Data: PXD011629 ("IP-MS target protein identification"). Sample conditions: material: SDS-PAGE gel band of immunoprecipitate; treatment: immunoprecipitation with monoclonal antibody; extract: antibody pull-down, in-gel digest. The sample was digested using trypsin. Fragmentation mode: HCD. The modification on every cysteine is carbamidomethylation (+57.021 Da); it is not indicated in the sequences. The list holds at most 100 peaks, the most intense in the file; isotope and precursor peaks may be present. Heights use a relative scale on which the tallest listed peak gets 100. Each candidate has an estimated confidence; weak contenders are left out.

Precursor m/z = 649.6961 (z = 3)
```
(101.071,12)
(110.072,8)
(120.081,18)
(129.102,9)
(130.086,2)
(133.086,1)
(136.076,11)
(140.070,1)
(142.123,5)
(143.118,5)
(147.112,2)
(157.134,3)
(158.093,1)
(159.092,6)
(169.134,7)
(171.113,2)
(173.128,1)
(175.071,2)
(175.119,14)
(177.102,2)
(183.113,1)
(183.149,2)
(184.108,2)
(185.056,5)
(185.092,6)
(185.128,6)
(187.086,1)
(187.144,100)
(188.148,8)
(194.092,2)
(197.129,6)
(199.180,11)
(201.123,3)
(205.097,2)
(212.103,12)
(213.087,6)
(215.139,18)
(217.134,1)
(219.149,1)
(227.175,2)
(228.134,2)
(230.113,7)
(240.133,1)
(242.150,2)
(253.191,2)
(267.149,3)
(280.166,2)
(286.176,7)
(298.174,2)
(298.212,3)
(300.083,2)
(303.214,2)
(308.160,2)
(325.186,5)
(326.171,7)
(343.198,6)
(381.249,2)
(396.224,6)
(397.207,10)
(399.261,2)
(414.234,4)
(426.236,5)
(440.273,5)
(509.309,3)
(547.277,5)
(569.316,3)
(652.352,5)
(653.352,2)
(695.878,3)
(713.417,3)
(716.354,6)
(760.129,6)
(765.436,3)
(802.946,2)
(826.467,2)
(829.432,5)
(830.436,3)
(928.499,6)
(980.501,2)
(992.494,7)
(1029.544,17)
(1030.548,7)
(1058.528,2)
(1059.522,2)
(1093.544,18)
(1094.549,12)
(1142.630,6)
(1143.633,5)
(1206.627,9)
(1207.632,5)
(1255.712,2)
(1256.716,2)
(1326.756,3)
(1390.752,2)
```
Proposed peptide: TIQTIALITYLM(ox)EHKR (confident, 99%)
Intensity explained: 73%; Cleavages seen: 12 of 15; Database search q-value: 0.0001; Measured neutral mass: 1946.066 Da; Order not fixed by the main ion series: T1-I2, T4-I5, A6-L7
Annotated peaks: immonium Q 101.07, immonium H 110.07, immonium Y 136.08, IA-CO internal 157.13, y_1-NH3 158.09, y_1 175.12, IA internal 185.13, a_2 187.14, a_2 M+1 188.15, b_2-H2O 197.13, LI-CO internal 199.18, QT-H2O internal 212.10, b_2 215.14, LI internal 227.18, QT internal 230.11, IQ internal 242.15, TIA internal 286.18, IAL internal 298.21, y_2 303.21, b_3-H2O 325.19, b_3-NH3 326.17, b_3 343.20, TIAL internal 399.26, QTIA internal 414.23, b_4-H2O 426.24, y_3 440.27, y_8++ 547.28, y_4 569.32, y_5-CH4SO 652.35, y_5-CH4SO M+1 653.35, y_11++ 695.88, y_5 716.35, y_6-CH4SO 765.44, y_13++ 802.95, y_6 829.43, y_6 M+1 830.44, y_7-CH4SO 928.50, y_7 992.49, y_8-CH4SO 1029.54, y_8-CH4SO M+1 1030.55, y_8 1093.54, y_8 M+1 1094.55, y_9-CH4SO 1142.63, y_9-CH4SO M+1 1143.63, y_9 1206.63, y_9 M+1 1207.63, y_10-CH4SO 1255.71, y_10-CH4SO M+1 1256.72, y_11-CH4SO 1326.76, y_11 1390.75